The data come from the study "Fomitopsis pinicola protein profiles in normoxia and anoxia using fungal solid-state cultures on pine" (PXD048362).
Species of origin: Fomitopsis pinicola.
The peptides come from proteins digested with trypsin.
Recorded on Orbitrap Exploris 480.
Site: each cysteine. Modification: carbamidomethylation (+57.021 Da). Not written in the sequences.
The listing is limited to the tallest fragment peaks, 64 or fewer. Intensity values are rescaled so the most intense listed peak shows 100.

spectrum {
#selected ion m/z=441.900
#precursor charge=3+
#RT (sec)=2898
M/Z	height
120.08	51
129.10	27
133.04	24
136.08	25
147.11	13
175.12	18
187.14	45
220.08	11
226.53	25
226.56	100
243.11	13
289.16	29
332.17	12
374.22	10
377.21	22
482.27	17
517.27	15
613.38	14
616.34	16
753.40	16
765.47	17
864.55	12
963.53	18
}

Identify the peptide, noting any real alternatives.
1. CSLPLHVLDNR [0.99]

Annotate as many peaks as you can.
[(175.12, "y_1"), (289.16, "y_2"), (517.27, "y_4"), (616.34, "y_5"), (753.40, "y_6"), (377.21, "y_6^2"), (963.53, "y_8"), (482.27, "y_8^2"), (133.04, "a_1"), (220.08, "a_2")]

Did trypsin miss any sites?
None present.

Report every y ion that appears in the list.
y1, y2, y4, y5, y6 and y8.